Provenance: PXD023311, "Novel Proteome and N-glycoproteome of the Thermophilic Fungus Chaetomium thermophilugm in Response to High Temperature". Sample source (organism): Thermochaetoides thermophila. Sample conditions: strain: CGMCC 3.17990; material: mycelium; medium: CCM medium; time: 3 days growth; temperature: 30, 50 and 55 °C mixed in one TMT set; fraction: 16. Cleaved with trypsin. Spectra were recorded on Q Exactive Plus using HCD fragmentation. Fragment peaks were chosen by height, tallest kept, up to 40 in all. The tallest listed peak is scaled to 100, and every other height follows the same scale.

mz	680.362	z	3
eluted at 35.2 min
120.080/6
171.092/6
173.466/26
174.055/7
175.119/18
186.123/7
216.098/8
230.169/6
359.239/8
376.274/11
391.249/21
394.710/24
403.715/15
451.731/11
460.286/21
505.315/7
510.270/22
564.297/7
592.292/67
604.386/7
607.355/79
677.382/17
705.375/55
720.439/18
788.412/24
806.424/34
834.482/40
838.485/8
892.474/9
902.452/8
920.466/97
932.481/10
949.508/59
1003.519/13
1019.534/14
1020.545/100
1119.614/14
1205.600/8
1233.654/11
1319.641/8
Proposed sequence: [TMT6plex]-SGW[Dioxidation]LTNVADNIFTALR
Probability: 85%
Also possible: none in contention
Calculated monoisotopic mass: 2038.0686 Da | Share of listed intensity explained: 82% | From protein: Nicotinate-nucleotide pyrophosphorylase [carboxylating] (CTHT_0014810, G0S1U1) | Position in protein: 414-429 | Measured neutral mass: 2038.064 Da | Stretches of unproven order: S1-W3, A14-L15
Assignments: y1 = 175.12; y3 = 359.24; y4 = 460.29; y5 = 607.36; y6 = 720.44; y7 = 834.48; y8 = 949.51; y9 = 1020.55; y10 = 1119.61; y11 = 1233.65; b3 = 592.29; b4 = 705.38; b5 = 806.42; b6 = 920.47; b7 = 1019.53; b9 = 1205.60; b10 = 1319.64; y8-NH3 = 932.48; y9-NH3 = 1003.52; b5-H2O = 788.41; b6-H2O = 902.45; a3 = 564.30; a4 = 677.38; a6 = 892.47; internal-TN = 216.10; F immonium = 120.08; whole tag = 230.17